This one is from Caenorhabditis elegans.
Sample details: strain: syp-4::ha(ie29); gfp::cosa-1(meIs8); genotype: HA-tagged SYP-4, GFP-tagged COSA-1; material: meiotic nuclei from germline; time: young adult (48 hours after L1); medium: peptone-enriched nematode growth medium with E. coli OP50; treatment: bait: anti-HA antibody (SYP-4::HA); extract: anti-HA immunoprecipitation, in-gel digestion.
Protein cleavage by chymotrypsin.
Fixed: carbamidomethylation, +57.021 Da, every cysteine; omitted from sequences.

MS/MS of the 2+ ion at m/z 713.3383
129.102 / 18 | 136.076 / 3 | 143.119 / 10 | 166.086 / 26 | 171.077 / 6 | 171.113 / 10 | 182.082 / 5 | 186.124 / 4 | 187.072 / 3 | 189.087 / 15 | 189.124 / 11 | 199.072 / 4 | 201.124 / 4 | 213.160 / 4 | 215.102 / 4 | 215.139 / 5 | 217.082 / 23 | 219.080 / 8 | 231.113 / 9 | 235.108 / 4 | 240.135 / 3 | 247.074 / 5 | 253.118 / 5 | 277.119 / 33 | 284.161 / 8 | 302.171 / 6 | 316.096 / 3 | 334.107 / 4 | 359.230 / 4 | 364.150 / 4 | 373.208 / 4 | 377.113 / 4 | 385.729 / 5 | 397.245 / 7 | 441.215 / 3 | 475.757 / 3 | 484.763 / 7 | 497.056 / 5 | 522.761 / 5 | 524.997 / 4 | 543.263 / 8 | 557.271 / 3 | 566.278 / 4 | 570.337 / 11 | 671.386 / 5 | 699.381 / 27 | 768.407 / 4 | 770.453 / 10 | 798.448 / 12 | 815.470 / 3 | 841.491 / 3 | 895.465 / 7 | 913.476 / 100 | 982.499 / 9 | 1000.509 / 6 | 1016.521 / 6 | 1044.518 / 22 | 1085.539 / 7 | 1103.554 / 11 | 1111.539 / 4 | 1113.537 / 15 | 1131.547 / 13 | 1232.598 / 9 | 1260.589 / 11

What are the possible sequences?
GKRVEEVDMSEF (confident)

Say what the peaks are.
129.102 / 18 ? | 136.076 / 3 ? | 143.119 / 10 ? | 166.086 / 26 y(1) | 171.077 / 6 ? | 171.113 / 10 ? | 182.082 / 5 ? | 186.124 / 4 b(2) | 187.072 / 3 ? | 189.087 / 15 internal SE-CO | 189.124 / 11 ? | 199.072 / 4 internal SE-H2O | 201.124 / 4 ? | 213.160 / 4 ? | 215.102 / 4 internal VD | 215.139 / 5 ? | 217.082 / 23 internal SE | 219.080 / 8 internal MS | 231.113 / 9 ? | 235.108 / 4 ? | 240.135 / 3 ? | 247.074 / 5 internal DM | 253.118 / 5 ? | 277.119 / 33 y(2)-H2O | 284.161 / 8 ? | 302.171 / 6 ? | 316.096 / 3 internal DMS-H2O | 334.107 / 4 internal DMS | 359.230 / 4 ? | 364.150 / 4 y(3)-H2O | 373.208 / 4 ? | 377.113 / 4 ? | 385.729 / 5 ? | 397.245 / 7 ? | 441.215 / 3 ? | 475.757 / 3 ? | 484.763 / 7 ? | 497.056 / 5 ? | 522.761 / 5 b(9)++ | 524.997 / 4 ? | 543.263 / 8 ? | 557.271 / 3 b(10)-H2O++ | 566.278 / 4 b(10)++ | 570.337 / 11 b(5) | 671.386 / 5 a(6) | 699.381 / 27 b(6) | 768.407 / 4 ? | 770.453 / 10 a(7) | 798.448 / 12 b(7) | 815.470 / 3 ? | 841.491 / 3 ? | 895.465 / 7 b(8)-H2O | 913.476 / 100 b(8) | 982.499 / 9 ? | 1000.509 / 6 ? | 1016.521 / 6 a(9) | 1044.518 / 22 b(9) | 1085.539 / 7 ? | 1103.554 / 11 a(10) | 1111.539 / 4 ? | 1113.537 / 15 b(10)-H2O | 1131.547 / 13 b(10) | 1232.598 / 9 a(11) | 1260.589 / 11 b(11)